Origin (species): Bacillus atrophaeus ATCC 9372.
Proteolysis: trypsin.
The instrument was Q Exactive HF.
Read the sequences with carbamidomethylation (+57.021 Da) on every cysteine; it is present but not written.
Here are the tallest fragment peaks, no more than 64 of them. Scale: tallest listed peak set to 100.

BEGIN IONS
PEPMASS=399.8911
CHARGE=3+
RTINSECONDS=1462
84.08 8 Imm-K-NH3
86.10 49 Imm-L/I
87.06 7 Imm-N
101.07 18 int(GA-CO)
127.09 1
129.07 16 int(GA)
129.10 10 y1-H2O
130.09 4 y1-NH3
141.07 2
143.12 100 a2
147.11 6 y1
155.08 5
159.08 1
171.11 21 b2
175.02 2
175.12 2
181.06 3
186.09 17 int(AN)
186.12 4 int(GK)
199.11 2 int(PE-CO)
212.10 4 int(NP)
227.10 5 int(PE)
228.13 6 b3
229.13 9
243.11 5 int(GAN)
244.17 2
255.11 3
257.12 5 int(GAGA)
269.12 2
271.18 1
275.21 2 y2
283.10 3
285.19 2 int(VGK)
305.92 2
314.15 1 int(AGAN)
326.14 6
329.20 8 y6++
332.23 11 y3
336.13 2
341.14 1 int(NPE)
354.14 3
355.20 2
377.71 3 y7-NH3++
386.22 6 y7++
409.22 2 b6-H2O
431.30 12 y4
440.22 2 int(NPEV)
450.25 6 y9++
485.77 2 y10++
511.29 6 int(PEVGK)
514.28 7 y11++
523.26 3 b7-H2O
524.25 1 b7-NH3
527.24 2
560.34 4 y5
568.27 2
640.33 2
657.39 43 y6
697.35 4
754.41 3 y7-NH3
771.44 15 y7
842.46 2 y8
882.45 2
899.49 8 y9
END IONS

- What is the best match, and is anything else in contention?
  GLGAGANPEVGKK (high, 99%)

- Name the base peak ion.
  The signal at m/z 143.12 is annotated a2: the first 2 residues (GL), charge 1+, minus CO.